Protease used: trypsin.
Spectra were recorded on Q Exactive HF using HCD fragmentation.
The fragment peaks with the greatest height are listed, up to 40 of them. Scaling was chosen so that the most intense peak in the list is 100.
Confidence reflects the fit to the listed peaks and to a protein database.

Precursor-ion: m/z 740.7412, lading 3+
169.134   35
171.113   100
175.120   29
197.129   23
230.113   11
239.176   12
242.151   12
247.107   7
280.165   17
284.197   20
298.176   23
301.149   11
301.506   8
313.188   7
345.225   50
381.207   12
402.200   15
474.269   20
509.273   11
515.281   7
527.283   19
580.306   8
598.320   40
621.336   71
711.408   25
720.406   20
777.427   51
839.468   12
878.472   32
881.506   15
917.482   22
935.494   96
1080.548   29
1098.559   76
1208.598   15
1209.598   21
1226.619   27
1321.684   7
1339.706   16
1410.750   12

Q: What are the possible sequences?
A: AVLPVTTQALQYGTGVFEGIR (99%)

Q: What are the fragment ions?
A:
ion	m/z
internal-PV-CO	169.134
b2	171.113
y1	175.120
internal-PV	197.129
internal-TQ	230.113
internal-LQ	242.151
internal-PVT-H2O	280.165
b3	284.197
internal-PVT	298.176
internal-TQA	301.149
internal-QAL	313.188
y3	345.225
internal-TTQA	402.200
y4	474.269
internal-PVTTQ	527.283
internal-PVTTQA	598.320
y5	621.336
y6	720.406
y7	777.427
y8	878.472
b9	881.506
y9-H2O	917.482
y9	935.494
y10-H2O	1080.548
y10	1098.559
y11-H2O	1208.598
y11-NH3	1209.598
y11	1226.619
y12-H2O	1321.684
y12	1339.706
y13	1410.750

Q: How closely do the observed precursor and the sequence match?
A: That is an error of +3.0 ppm, since the calculated m/z is 740.7389.

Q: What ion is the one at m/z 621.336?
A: The m/z 621.336 peak is y5, meaning the last 5 residues (FEGIR), charge 1+.

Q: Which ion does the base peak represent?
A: At m/z 171.113: b2, corresponding to the first 2 residues (AV), charge 1+.

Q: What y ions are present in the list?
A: y1, y3, y4, y5, y6, y7, y8, y9, y10, y11, y12 and y13.